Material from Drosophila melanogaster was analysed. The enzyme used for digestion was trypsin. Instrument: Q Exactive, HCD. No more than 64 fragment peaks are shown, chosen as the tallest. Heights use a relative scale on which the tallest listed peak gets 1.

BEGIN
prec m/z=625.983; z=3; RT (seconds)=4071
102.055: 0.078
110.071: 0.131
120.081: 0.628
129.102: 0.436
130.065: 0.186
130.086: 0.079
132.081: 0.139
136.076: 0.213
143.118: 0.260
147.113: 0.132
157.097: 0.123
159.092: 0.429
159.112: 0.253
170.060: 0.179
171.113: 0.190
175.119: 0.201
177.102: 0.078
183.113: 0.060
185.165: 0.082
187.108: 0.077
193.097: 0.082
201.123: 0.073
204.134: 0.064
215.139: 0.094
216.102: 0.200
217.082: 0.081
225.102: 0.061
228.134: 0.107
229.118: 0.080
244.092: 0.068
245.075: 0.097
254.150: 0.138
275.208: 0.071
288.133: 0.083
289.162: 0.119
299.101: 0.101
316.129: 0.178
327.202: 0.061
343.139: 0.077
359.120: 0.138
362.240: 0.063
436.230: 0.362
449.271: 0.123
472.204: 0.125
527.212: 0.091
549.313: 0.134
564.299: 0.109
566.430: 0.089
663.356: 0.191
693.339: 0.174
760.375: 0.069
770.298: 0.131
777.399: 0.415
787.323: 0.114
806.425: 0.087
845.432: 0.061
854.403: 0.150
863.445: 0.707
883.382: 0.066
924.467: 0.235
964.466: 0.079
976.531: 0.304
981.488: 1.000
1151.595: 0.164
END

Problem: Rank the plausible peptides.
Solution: WEIDENILGLEDSSKK - 99%

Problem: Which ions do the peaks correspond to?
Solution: imm E (102.055); y1-H2O (129.102); y1-NH3 (130.086); y1 (147.113); imm W (159.092); y2 (275.208); a2 (288.133); b2 (316.129); internal-DEN (359.120); y3 (362.240); y4 (449.271); internal-IDEN (472.204); y5 (564.299); y6 (693.339); b6-NH3 (770.298); b6 (787.323); y7 (806.425); y15(2+) (845.432); y8 (863.445); b7-NH3 (883.382); y9 (976.531)

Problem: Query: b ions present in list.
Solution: b2 and b6.

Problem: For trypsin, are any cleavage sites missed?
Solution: The count is 1, after K15.

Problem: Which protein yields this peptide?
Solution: Something that sticks like glue, isoform A (snama, Q9XZ21), residues 934 to 949.

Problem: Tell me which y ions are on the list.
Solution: y1, y2, y3, y4, y5, y6, y7, y8, y9 and y15.